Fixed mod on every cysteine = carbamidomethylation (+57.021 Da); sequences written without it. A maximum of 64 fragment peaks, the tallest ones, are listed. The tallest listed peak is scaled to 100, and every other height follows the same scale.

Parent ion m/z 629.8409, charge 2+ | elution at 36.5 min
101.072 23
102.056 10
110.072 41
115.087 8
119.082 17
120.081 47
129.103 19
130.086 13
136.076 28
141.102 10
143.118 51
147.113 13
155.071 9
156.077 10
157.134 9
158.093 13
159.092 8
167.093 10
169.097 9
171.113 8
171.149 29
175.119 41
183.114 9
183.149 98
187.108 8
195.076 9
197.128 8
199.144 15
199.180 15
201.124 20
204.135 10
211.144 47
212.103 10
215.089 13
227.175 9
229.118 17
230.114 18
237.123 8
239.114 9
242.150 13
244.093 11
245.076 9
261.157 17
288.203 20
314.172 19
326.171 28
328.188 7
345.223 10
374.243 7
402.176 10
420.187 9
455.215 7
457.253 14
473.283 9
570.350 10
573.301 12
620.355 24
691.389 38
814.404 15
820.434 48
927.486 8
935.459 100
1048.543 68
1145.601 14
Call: LPLDEAFQGLR (tentative) / LPIDEAFQGLR (tentative)
These differ only by I and L, which have the same mass.
Neutral mass: 1257.667 Da
Matched peaks (best match): 175.119 [y1], 288.203 [y2], 345.223 [y3], 473.283 [y4], 620.355 [y5], 691.389 [y6], 820.434 [y7], 935.459 [y8], 1048.543 [y9], 1145.601 [y10], 573.301 [y10++], 211.144 [b2], 158.093 [y1-NH3], 183.149 [a2], 143.118 [int(GL-CO)], 171.113 [int(GL)], 201.124 [int(LD-CO)], 229.118 [int(LD)], 245.076 [int(DE)], 326.171 [int(PLD)], 455.215 [int(PLDE)], 101.072 [imm(Q)], 102.056 [imm(E)], 120.081 [imm(F)]

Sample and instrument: The biological material was derived from Methylomonas sp. Sample conditions: strain: DH-1; material: cells; medium: nitrate mineral salts medium with 20% methane. Protease for the digest: trypsin. Instrument and fragmentation method: Q Exactive Plus, HCD.